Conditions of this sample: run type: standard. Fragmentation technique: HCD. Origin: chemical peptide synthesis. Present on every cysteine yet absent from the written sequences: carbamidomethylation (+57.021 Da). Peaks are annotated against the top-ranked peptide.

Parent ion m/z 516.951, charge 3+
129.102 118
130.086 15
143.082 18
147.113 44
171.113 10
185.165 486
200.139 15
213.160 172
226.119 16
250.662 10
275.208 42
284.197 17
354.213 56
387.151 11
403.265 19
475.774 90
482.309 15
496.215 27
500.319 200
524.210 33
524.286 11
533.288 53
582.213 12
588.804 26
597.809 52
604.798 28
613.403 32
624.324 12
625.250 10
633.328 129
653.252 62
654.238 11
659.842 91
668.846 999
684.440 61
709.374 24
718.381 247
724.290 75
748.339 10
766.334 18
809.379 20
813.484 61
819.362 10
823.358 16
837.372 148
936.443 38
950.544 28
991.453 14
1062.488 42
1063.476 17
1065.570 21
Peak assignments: 147.113: y1+ +K | 275.208: y2+ +K | 403.265: y4+ +GA | 500.319: y5+ +P | 250.662: y5++ | 613.403: y6+ +L | 684.440: y7+ +A | 813.484: y8+ +E | 950.544: y9+ +H | 475.774: y9++ | 1065.570: y10+ +D | 533.288: y10++ | 597.809: y11++ +E | 633.328: y12++ +A | 668.846: y13++ +A | 718.381: y14++ +V | 213.160: b2+ +IV | 284.197: b3+ +A | 936.443: b9+ | 129.102: y1-H2O+ | 130.086: y1-NH3+ | 524.286: y10-H2O++ | 588.804: y11-H2O++ | 624.324: y12-H2O++ | 659.842: y13-H2O++ | 709.374: y14-H2O++ | 185.165: a2+ | 143.082: int. AA | 171.113: int. VA | 200.139: int. AK | 226.119: int. PGA | 354.213: int. PGAK | 387.151: int. AAED
Top candidate: IVAAEDHEALPGAKK (high, 99%)
Mods: none; Chemical formula: C68H113N19O22; Neutral mass: 1547.831 Da